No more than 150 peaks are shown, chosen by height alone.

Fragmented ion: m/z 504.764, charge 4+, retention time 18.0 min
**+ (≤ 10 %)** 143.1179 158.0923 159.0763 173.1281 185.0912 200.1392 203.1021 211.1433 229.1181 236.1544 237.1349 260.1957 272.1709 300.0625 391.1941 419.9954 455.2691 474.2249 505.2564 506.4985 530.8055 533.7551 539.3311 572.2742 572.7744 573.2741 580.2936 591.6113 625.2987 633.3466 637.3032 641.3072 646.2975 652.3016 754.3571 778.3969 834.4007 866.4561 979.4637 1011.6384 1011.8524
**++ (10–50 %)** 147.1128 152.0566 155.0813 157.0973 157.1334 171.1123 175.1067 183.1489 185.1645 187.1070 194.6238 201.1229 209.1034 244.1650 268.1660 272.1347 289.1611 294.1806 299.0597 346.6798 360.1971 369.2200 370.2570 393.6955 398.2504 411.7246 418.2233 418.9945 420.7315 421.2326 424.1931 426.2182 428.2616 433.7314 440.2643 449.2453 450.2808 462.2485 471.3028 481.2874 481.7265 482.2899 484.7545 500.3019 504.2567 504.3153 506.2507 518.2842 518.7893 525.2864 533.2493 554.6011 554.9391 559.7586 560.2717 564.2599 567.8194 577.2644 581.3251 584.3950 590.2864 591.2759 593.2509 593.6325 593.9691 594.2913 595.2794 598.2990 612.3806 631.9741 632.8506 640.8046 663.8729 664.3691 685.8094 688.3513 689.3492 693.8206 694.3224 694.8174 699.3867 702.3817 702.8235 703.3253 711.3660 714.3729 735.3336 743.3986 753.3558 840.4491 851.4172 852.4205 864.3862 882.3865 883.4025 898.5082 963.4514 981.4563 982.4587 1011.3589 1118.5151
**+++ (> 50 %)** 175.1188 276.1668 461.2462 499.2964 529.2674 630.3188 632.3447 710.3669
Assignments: y1 175.1188, y2 289.1611, y3 360.1971, y4 461.2462, y5 590.2864, y6 753.3558, y7 882.3865, y8 981.4563, y9 1118.5151, y9++ 559.7586, y10++ 595.2794, y12++ 702.8235, b4 398.2504, b5 499.2964, b6 612.3806, b9 898.5082, b10++ 518.2842, b11++ 567.8194, b12++ 632.3447, b14++ 778.3969, y1-NH3 158.0923, y2-NH3 272.1347, y5-H2O 572.2742, y6-H2O 735.3336, y7-H2O 864.3862, y8-H2O 963.4514, y12-H2O++ 693.8206, y12-NH3++ 694.3224, b5-H2O 481.2874, a4 370.2570, a5 471.3028, internal NTAH 424.1931, internal RGIT 428.2616, y4 isotope 462.2485, b5-H2O isotope 482.2899, b5 isotope 500.3019, b10++ isotope 518.7893, b12++ isotope 632.8506, b12++ 2nd isotope 633.3466, y12++ isotope 703.3253, y6 isotope 754.3571, y8 isotope 982.4587
Rank 1: ARGITINTAHVEYETANR
Estimated probability: 0.99
Mods: none; Explained intensity: 36%; Source protein: Elongation factor Tu (tufA, Q99QM0); Residues: 58-75

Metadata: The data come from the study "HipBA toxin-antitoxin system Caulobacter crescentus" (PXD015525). The sample material stems from Caulobacter vibrioides NA1000. Cells lysed by pressure disruption, TCA/acetone protein precipitation, Lys-C/trypsin digestion, SCX fractionation, Fe-IMAC phosphopeptide enrichment; nano-LC C18 reversed phase, Q Exactive data-dependent MS/MS, positive mode. The sample: strain: NA1000; material: cells; genotype: wild type; time: exponential phase; medium: PYE; extract: SCX fraction, IMAC phosphopeptide enrichment. The sample was digested using trypsin. Mass spectrometer Q Exactive, fragmentation HCD.